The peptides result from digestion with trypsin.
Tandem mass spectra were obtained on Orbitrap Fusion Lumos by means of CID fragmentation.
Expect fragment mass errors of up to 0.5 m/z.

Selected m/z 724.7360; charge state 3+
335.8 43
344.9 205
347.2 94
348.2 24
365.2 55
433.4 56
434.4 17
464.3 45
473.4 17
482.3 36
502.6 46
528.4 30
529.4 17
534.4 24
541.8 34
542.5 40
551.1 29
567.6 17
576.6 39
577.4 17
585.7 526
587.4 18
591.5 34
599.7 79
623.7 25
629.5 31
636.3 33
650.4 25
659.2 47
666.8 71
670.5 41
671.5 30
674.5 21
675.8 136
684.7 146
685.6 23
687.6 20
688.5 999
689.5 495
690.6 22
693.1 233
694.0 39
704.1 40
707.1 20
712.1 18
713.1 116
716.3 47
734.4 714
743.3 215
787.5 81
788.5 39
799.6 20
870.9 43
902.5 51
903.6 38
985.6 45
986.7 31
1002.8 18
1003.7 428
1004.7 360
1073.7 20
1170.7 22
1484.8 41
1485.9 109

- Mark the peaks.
  y5 688.5
y10^2+ 585.7
y5 iso1 689.5
b8 1003.7
y12^2+ or b12^2+ 693.1
b13^2+ 743.3
y5^2+ 344.9
y12-18^2+ or b12-18^2+ 684.7
y6 or b6 787.5
y2 433.4
b7 902.5
b8-18 985.6
b13 1484.8
y5-18 670.5
y4 591.5
b9-18^2+ 541.8
b4 629.5
b3 528.4
b9^2+ 551.1
y3 534.4
y2 iso1 434.4

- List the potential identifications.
  [TMT6plex]-NLATSADTPPSTVPGTGK[TMT6plex], 0.99

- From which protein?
  Serine/threonine-protein kinase SMG1 (SMG1, Q96Q15), residues 3566 to 3583.

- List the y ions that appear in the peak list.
  y2, y3, y4, y5 and y10.